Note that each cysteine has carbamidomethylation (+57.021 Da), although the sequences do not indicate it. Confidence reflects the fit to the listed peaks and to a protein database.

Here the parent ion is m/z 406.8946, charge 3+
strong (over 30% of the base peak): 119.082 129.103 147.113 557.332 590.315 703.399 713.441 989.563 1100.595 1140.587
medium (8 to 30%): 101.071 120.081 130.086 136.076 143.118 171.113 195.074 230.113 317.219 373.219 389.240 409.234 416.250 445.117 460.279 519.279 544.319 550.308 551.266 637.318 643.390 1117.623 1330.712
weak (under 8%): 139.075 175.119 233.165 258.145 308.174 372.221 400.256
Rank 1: TQGTKIASDGLK (confident, 99%)
Calculated mass: 1217.6616 Da; Error: +0.3 ppm; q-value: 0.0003; Order not fixed by the main ion series: G3-T4, S8-D9, G10-L11
Peaks accounted for: 147.113 y1 | 317.219 y3 | 519.279 y5 | 590.315 y6 | 703.399 y7 | 416.250 y8^2 | 989.563 y10 | 1117.623 y11 | 230.113 b2 | 129.103 y1-H2O | 130.086 y1-NH3 | 1100.595 y11-NH3 | 550.308 y11-H2O^2 | 143.118 int GL-CO | 171.113 int GL | 400.256 int GTKI | 101.071 Q immonium

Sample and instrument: Species in the dataset: Homo sapiens and Mus musculus. Conditions of this sample: method: HCD, Orbitrap MS/MS peak list (MaxQuant). The sample was digested using trypsin. Fragments with a clear isotope pattern were recalculated as singly charged ions.